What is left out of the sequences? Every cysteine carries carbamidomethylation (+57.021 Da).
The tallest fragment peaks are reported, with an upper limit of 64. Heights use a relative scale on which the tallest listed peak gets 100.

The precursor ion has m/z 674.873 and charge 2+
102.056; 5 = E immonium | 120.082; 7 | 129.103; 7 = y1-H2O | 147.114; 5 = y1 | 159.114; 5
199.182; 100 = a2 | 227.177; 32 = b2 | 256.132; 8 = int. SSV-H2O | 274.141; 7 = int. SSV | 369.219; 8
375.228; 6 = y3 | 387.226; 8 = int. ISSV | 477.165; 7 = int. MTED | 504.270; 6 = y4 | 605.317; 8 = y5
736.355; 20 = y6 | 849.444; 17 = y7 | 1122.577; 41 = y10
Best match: IISSVIMTEDIK - very strong
Modified residues: none
Monoisotopic mass: 1347.7320 Da
Intensity explained: 93%
Cleavages seen: 7 of 11
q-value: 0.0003
Protein: Eukaryotic translation initiation factor 4 gamma 1 (Eif4g1, Q6NZJ6)
Location: 719-730
Species: Mus musculus
Order not fixed by the main ion series: S3-V5, D10-I11

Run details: This sample is of Mus musculus origin. Recorded for this sample: strain: mouse embryonic fibroblasts, K-Ras G12V; material: cells; extract: Hsc70 co-immunoprecipitation. The protease used was trypsin. Spectra from Q Exactive.